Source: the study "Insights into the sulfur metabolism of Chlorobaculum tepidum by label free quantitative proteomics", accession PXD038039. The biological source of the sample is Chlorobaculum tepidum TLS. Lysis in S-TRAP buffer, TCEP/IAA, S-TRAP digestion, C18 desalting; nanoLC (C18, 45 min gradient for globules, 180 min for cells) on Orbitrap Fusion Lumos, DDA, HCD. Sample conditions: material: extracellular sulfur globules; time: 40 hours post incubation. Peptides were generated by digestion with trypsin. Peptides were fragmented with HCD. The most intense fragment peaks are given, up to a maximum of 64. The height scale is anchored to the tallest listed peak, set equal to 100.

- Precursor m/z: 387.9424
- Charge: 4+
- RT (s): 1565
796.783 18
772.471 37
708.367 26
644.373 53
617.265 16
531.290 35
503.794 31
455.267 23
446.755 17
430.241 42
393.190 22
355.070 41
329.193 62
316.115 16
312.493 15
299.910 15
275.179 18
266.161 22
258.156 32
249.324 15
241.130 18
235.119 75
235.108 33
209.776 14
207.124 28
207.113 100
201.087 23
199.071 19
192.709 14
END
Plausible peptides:
1. YAEDPHKLTTAM(ox)R - highly likely, 90%
Chemical formula: C66H105N19O22S
Calculated monoisotopic mass: 1547.7402 Da
Mass error: +0.2 ppm
Stretches of unproven order: Y1-A2, E3-K7, L8-T10, A11-R13
Matched peaks:
m/z 207.113: a2
m/z 235.108: b2
m/z 258.156: y2-CH4SO
m/z 316.115: internal AED
m/z 329.193: y3-CH4SO
m/z 393.190: y3
m/z 430.241: y4-CH4SO
m/z 531.290: y5-CH4SO
m/z 644.373: y6-CH4SO
m/z 708.367: y6
m/z 772.471: y7-CH4SO